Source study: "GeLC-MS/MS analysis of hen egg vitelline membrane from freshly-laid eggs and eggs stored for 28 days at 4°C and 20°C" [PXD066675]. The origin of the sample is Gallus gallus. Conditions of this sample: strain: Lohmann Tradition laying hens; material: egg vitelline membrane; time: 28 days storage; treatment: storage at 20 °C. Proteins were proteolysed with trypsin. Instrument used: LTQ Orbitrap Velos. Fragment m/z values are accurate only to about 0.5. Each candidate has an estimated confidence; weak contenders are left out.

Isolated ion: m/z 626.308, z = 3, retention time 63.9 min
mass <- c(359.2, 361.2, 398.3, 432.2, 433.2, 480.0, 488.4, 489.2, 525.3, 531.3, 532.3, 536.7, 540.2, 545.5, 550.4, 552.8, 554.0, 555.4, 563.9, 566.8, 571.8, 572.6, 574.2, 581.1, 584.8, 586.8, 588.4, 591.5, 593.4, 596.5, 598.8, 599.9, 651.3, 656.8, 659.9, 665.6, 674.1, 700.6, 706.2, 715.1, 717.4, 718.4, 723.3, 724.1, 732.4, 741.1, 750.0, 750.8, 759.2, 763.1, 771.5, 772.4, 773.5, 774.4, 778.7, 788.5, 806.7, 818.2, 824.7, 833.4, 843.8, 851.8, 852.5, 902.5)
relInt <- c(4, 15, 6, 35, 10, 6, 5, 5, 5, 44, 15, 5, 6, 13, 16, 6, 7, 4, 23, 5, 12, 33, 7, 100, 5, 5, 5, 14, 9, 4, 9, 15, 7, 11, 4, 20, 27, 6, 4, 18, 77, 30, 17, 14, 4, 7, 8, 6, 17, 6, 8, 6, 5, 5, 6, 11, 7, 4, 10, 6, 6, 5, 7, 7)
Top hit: [+57.0215]-KIVSDGNGM[+15.9949]NAWVAWR [0.30]; or K[+57.0215]IVSDGNGM[+15.9949]NAWVAWR [0.25]; or KIVSD[+57.0215]GNGM[+15.9949]NAWVAWR [0.15]; or something unlisted [0.30]
Neutral mass: 1875.902 Da
Assigned peaks (first sequence): 361.2 [y2] | 432.2 [y3] | 531.3 [y4] | 717.4 [y5] | 788.5 [y6] | 902.5 [y7] | 525.3 [y8 2+] | 398.3 [b3] | 545.5 [b10 2+] | 581.1 [b11 2+] | 674.1 [b12 2+] | 723.3 [b13 2+] | 759.2 [b14 2+] | 571.8 [b11-H2O 2+] | 433.2 [y3 isotope] | 532.3 [y4 isotope] | 718.4 [y5 isotope]